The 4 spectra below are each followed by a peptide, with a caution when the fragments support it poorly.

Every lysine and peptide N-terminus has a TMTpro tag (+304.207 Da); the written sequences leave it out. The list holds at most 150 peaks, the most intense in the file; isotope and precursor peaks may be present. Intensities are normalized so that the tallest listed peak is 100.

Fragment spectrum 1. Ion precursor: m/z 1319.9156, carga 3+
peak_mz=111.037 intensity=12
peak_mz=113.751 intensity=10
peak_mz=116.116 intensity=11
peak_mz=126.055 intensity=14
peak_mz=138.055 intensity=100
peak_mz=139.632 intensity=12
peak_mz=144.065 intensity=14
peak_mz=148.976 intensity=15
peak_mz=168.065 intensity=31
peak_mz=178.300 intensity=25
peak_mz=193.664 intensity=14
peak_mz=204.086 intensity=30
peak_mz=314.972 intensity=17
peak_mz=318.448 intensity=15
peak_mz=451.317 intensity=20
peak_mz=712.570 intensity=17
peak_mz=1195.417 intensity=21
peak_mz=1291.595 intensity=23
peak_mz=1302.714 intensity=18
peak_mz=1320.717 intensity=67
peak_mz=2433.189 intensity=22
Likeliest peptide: none found

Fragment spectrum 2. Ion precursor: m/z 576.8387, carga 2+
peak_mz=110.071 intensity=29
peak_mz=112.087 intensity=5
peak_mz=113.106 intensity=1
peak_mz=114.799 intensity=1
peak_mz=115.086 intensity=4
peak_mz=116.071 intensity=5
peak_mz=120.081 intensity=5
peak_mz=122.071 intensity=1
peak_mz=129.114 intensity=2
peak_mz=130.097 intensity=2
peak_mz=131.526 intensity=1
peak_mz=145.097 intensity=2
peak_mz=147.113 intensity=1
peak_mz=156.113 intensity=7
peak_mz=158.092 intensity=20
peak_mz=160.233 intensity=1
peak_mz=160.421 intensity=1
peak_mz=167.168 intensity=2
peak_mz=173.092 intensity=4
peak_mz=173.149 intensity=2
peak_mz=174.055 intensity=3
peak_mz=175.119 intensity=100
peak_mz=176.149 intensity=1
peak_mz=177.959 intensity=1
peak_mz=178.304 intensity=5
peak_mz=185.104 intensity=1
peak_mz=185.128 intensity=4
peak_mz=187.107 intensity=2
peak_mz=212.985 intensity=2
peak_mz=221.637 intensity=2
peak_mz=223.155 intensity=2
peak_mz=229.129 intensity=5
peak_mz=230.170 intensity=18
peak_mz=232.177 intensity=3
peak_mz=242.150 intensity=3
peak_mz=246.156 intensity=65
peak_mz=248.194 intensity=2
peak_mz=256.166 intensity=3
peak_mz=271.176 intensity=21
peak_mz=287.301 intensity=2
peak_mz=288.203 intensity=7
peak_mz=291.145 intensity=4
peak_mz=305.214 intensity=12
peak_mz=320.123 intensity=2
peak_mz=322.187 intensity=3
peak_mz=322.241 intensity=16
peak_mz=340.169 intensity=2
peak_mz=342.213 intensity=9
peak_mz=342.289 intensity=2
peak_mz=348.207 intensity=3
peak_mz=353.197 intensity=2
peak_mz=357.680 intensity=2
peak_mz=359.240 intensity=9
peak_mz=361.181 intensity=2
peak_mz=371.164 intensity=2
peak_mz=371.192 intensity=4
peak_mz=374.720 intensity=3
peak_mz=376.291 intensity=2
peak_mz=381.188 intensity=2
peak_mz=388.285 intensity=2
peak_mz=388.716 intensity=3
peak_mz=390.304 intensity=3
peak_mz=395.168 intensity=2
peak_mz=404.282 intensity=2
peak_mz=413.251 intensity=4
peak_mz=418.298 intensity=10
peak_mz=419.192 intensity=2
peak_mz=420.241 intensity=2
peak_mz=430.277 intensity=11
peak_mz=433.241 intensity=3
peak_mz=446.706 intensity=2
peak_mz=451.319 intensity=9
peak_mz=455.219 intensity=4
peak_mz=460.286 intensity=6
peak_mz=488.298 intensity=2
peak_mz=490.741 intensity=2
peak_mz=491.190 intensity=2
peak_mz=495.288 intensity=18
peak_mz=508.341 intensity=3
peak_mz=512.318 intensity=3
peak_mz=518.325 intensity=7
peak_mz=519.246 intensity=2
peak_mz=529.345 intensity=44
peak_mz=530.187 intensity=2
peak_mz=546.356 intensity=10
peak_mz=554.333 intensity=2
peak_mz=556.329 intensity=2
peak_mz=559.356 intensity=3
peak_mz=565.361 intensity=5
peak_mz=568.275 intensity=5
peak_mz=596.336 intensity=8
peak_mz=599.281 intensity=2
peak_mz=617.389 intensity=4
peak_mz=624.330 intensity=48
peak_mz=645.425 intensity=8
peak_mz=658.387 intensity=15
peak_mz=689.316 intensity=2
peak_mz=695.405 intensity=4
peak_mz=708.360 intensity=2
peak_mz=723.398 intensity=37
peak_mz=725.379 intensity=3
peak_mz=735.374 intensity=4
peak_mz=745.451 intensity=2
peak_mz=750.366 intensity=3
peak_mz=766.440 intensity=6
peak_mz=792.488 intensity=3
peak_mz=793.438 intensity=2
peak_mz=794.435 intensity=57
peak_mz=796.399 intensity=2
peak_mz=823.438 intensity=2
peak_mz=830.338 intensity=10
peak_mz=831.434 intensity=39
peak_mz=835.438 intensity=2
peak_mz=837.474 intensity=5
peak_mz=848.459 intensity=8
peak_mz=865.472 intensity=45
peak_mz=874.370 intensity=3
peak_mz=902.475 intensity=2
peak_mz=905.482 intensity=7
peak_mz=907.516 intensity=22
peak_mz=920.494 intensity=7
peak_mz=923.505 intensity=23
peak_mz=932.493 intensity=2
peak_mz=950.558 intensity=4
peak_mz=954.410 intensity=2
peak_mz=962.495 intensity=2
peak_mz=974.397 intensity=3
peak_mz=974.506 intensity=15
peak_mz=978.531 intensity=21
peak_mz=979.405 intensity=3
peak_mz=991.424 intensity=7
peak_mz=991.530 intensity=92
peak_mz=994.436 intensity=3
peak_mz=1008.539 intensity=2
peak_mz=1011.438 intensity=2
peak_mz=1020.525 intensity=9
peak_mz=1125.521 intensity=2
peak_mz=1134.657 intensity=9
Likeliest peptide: LQVFDAR, possible, 60%
Peak identities: {"175.119": "y1", "246.156": "y2", "907.516": "b5", "158.092": "y1-NH3", "305.214": "intact tag", "418.298": "b1", "546.356": "b2", "645.425": "b3", "112.087": "imm R-NH3", "229.129": "y2-NH3", "120.081": "imm F", "735.374": "y6", "390.304": "a1", "792.488": "b4", "361.181": "y3", "129.114": "imm R"}

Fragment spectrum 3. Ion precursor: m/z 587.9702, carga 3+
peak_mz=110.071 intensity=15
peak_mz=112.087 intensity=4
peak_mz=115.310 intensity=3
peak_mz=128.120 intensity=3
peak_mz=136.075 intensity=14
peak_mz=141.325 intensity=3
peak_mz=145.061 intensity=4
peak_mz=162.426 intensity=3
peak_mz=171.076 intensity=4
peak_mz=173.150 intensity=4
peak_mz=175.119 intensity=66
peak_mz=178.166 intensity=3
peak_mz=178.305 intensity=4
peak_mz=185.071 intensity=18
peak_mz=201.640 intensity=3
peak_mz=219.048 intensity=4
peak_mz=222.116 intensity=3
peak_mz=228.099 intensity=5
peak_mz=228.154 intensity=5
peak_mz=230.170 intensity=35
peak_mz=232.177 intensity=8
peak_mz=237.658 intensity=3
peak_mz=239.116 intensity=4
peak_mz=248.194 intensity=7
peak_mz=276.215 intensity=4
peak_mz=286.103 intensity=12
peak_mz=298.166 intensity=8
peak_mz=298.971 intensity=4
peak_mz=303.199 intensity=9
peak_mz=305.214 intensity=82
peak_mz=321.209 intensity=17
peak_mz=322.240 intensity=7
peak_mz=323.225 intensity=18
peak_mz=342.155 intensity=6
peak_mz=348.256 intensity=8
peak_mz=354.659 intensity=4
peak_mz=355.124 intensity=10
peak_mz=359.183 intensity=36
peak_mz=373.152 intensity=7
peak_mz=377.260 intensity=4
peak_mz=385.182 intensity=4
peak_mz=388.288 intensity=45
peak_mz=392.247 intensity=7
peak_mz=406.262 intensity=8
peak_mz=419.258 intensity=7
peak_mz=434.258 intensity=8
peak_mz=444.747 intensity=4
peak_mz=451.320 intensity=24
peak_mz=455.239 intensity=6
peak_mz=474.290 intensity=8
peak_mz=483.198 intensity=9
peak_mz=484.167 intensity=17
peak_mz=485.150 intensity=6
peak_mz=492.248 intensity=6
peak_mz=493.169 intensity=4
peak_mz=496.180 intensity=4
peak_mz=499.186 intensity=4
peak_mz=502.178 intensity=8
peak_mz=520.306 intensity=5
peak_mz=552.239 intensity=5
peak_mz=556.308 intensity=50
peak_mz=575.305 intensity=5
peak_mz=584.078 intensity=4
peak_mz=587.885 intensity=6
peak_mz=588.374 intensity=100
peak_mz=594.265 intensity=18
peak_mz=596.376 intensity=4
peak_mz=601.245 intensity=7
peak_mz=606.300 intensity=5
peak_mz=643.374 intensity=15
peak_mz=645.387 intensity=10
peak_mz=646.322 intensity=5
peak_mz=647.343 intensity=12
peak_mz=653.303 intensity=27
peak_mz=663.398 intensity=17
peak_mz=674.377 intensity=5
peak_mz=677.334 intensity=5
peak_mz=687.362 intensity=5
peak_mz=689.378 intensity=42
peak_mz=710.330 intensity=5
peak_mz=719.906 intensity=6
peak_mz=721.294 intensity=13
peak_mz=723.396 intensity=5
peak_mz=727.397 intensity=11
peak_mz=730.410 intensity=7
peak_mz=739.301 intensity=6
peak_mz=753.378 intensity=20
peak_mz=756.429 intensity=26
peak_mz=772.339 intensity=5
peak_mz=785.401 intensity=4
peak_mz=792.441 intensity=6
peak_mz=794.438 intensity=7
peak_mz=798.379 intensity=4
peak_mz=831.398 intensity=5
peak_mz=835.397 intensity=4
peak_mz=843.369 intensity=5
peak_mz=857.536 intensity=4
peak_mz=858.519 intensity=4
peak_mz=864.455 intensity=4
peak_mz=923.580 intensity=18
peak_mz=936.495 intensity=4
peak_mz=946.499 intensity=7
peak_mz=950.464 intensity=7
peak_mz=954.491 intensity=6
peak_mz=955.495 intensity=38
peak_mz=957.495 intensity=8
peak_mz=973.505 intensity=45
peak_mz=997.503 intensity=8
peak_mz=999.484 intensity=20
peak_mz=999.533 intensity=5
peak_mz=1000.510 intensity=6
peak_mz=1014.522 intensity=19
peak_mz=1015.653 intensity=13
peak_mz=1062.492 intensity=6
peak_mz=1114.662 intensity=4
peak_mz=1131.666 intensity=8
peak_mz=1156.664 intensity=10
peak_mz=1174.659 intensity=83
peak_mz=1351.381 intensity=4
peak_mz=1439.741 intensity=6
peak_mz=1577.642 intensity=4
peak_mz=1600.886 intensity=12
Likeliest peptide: unassigned

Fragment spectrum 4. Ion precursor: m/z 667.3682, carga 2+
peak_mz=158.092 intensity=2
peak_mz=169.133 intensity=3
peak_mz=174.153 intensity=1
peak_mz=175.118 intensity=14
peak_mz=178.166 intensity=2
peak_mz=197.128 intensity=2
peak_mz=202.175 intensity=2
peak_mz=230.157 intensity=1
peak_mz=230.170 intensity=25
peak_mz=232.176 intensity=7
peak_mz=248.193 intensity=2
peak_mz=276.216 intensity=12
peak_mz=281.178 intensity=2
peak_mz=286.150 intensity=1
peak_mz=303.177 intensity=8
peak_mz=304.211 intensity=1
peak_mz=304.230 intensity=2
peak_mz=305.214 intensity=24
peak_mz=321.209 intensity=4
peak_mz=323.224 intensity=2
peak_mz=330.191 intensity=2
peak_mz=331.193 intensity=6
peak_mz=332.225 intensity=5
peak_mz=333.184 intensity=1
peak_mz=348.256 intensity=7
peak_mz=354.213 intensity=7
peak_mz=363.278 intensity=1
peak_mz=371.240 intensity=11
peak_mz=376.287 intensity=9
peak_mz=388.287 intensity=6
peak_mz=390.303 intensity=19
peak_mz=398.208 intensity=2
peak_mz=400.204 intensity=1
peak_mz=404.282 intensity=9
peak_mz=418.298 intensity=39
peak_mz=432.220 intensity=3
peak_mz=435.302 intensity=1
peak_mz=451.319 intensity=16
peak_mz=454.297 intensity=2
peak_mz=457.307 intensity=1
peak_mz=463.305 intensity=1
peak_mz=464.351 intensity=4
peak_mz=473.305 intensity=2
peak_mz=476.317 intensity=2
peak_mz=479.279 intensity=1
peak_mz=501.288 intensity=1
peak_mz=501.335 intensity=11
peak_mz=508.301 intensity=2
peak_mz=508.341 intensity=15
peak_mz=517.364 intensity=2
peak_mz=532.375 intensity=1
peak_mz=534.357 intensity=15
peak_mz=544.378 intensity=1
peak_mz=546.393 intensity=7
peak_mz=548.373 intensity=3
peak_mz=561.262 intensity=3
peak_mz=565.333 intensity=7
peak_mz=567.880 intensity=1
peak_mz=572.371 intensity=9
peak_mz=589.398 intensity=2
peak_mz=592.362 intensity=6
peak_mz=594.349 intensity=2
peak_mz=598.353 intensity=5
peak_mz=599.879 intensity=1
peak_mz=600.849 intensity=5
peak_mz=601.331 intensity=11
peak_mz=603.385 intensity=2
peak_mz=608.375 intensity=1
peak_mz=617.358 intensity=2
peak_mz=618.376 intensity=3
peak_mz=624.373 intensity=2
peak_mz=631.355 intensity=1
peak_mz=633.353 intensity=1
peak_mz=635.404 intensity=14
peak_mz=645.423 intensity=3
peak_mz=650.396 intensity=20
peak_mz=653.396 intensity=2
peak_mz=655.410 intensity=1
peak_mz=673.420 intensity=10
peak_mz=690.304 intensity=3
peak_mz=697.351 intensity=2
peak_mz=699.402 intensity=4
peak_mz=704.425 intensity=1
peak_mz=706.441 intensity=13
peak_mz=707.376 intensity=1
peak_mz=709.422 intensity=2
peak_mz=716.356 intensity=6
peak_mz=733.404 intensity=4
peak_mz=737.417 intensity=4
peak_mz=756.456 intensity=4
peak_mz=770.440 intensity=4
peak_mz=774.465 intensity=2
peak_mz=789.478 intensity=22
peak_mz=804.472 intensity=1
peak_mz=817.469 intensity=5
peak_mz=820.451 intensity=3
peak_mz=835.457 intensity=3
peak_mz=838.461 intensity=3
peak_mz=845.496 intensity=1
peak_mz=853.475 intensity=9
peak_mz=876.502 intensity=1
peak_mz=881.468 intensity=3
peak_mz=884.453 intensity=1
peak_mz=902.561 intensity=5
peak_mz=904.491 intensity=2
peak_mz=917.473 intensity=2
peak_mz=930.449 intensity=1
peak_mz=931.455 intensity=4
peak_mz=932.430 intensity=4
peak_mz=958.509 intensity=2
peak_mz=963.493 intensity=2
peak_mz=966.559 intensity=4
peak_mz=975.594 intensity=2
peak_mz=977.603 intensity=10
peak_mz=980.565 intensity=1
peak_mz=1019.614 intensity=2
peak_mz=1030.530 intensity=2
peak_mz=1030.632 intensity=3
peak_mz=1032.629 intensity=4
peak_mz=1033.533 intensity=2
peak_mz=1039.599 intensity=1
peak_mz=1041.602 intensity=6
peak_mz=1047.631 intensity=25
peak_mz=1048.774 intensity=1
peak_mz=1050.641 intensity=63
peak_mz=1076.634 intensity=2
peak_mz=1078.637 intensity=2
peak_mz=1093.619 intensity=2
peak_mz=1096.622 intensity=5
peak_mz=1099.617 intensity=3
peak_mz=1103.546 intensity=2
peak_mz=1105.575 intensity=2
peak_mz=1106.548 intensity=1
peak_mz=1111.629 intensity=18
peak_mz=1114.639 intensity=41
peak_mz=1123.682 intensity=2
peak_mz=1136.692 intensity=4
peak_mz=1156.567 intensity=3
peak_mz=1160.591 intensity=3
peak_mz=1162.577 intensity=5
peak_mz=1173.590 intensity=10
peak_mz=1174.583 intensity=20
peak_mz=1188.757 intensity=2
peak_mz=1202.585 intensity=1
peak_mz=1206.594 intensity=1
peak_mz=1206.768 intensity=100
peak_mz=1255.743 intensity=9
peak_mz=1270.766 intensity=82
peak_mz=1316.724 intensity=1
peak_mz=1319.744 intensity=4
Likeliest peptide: VVDDTEPVR, possible, 55%
Peak identities: {"305.214": "intact tag", "175.118": "y1", "601.331": "y5", "371.240": "y3", "404.282": "b1", "376.287": "a1", "354.213": "y3-NH3", "716.356": "y6", "733.404": "b4", "618.376": "b3", "158.092": "y1-NH3", "963.493": "b6", "930.449": "y8"}

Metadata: Derived from Mus musculus. Digestion protease: trypsin. The instrument in this experiment was Orbitrap Fusion Lumos.